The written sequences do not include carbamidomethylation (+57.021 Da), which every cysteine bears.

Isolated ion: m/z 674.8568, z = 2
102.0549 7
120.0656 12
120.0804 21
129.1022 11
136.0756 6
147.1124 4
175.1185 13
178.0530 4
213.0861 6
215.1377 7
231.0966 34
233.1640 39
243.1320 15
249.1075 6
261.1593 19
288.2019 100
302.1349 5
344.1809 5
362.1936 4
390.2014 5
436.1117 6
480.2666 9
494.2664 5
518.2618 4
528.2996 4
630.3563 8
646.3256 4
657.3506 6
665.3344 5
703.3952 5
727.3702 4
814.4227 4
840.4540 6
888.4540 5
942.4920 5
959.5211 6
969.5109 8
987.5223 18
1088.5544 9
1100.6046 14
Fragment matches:
120.07 → y1 +T
249.11 → y2 +E
362.19 → y3 +L
703.40 → y6 +NKV
959.52 → y8 +QQ
480.27 → y8^2
1088.55 → y9 +E
261.16 → b2 +FL
390.20 → b3 +E
518.26 → b4 +Q
646.33 → b5 +Q
888.45 → b7 +NK
987.52 → b8 +V
494.27 → b8^2
1100.60 → b9 +L
102.05 → y1-H2O
231.10 → y2-H2O
344.18 → y3-H2O
814.42 → y7-NH3
942.49 → y8-NH3
969.51 → b8-H2O
233.16 → a2
215.14 → int(LE-CO)
243.13 → int(LE)
120.08 → imm. F
Proposed sequence: FLEQQNKVLET
Est. probability: 0.99
Other contenders: none found
Formula: C60H97N15O20; Calculated mass: 1347.7034 Da; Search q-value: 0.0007

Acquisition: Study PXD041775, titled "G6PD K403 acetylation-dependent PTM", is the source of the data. Taxonomy: Homo sapiens. Sample details: strain: HEK293T; material: immunoprecipitated Flag-tagged G6PD (gel band); extract: anti-Flag immunoprecipitation, in-gel tryptic digest. enzyme=trypsin. MS/MS on Q Exactive, fragmentation by HCD.